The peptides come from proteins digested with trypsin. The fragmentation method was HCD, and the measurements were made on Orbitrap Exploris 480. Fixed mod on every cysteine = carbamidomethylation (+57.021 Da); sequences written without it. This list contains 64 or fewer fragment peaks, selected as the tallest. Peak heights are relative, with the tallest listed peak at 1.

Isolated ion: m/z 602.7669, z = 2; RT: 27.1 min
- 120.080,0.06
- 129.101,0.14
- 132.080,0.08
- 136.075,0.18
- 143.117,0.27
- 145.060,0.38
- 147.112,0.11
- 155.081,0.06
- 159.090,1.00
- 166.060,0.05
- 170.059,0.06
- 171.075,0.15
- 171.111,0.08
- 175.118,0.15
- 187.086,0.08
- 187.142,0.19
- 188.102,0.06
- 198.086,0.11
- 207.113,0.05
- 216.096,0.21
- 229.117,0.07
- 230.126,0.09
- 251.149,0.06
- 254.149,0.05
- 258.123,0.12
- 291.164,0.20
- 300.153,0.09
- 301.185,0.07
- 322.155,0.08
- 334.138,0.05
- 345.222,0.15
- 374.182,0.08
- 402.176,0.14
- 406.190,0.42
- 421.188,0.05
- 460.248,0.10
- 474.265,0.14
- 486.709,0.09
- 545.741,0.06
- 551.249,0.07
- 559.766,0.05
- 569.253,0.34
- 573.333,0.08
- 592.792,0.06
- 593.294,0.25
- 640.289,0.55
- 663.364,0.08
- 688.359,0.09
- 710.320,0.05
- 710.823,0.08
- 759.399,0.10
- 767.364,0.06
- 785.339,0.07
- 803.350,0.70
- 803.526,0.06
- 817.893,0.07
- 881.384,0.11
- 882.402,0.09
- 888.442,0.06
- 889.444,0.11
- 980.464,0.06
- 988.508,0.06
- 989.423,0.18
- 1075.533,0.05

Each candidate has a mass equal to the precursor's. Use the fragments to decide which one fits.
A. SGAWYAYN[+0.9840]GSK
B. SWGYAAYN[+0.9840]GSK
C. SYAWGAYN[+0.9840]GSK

Answer: A, SGAWYAYN[+0.9840]GSK.

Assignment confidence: near certain, 99%
Marked peaks: 159.09 is imm W; 803.35 is y7; 640.29 is y6; 406.19 is y4; 145.06 is b2; 569.25 is y5; 216.10 is b3; 291.16 is y3; 989.42 is y8; 136.08 is imm Y; 129.10 is y1-H2O; 402.18 is b4; 258.12 is internal AW; 147.11 is y1; 198.09 is b3-H2O; 230.13 is internal AW-CO; 486.71 is y8-NH3++; 374.18 is a4; 785.34 is y7-H2O; 188.10 is a3